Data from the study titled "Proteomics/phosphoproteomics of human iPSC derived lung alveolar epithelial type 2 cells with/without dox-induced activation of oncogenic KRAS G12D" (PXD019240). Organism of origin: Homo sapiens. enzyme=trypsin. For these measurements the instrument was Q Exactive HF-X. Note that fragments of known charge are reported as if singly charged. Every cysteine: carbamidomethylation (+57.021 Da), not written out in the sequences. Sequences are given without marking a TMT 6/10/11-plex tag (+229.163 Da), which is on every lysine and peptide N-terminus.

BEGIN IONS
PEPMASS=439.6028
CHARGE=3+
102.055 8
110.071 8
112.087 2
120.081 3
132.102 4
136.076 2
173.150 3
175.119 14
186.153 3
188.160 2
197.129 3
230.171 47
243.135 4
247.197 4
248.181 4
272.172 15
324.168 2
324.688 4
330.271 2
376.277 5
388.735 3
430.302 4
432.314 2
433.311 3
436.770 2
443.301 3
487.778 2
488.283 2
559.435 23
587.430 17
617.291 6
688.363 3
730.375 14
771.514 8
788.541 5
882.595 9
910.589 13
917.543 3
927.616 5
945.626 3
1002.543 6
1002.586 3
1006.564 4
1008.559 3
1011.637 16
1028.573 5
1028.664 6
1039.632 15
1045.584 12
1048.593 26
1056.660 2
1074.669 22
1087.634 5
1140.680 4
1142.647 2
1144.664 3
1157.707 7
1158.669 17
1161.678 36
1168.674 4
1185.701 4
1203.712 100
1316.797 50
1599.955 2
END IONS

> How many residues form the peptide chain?
Peptide length = 7 residues.

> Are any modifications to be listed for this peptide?
No modifications to list.

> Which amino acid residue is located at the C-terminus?
L/I, that is, leucine or isoleucine.

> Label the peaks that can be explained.
y1 at 132.10 | y6 at 730.38 | b1 at 587.43 | b3 at 771.51 | b4 at 927.62 | b5 at 1056.66 | b6 at 1185.70 | y2-H2O at 243.14 | b4-NH3 at 910.59 | b5-NH3 at 1039.63 | b6-NH3 at 1168.67 | a1 at 559.44 | a5 at 1028.66 | a6 at 1157.71 | prec at 1316.80 | E immonium at 102.06 | R-NH3 immonium at 112.09 | whole tag at 230.17

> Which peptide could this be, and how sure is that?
{"KPSREEL": 0.95}

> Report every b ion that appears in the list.
b1, b3, b4, b5 and b6.

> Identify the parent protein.
Protein O-glucosyltransferase 3 (POGLUT3, Q7Z4H8), residues 501 to 507.

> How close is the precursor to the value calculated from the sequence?
0.0 ppm, based on a calculated m/z of 439.6028.